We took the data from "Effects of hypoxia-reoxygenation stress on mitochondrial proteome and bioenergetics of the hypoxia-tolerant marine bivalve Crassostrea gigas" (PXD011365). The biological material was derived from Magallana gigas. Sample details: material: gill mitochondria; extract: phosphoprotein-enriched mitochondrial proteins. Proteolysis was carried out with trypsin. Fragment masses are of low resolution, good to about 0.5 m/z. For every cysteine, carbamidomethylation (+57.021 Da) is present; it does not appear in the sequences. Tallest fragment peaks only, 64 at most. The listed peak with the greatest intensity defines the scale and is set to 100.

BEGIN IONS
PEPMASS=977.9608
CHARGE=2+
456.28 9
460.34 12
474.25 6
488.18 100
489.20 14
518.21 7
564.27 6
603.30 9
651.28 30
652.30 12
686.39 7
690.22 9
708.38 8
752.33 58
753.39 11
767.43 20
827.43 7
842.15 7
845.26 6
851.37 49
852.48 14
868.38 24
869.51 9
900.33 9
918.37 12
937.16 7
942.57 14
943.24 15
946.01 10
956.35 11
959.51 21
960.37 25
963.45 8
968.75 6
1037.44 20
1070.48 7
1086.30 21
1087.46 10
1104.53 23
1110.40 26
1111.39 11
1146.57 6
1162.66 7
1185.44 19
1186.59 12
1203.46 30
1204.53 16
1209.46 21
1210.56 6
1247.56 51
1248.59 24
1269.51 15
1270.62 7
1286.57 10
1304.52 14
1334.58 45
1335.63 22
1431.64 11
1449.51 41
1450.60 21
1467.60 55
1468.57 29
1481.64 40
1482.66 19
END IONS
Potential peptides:
  SGETVM(ox)SPLWVTYPEDK: 0.99
Formula: C87H131N19O30S
Intensity explained: 64%
Backbone bonds with an ion: 8 of 16
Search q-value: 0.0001
Neutral mass: 1953.907 Da
Order taken from the database: S1-V5, P8-L9, P14-K17
Assigned peaks: 456.28 b5-H2O | 474.25 b5 | 488.18 y4 | 489.20 y4 M+1 | 603.30 b6-H2O | 651.28 y5 | 652.30 y5 M+1 | 690.22 b7-H2O | 708.38 b7 | 752.33 y6 | 753.39 y6 M+1 | 851.37 y7 | 852.48 y7 M+1 | 900.33 b9-H2O | 918.37 b9 | 1037.44 y8 | 1104.53 b10 | 1185.44 b11-H2O | 1186.59 b11-H2O M+1 | 1203.46 b11 | 1204.53 b11 M+1 | 1247.56 y10 | 1248.59 y10 M+1 | 1286.57 b12-H2O | 1304.52 b12 | 1334.58 y11 | 1335.63 y11 M+1 | 1467.60 b13 | 1468.57 b13 M+1 | 1481.64 y12 | 1482.66 y12 M+1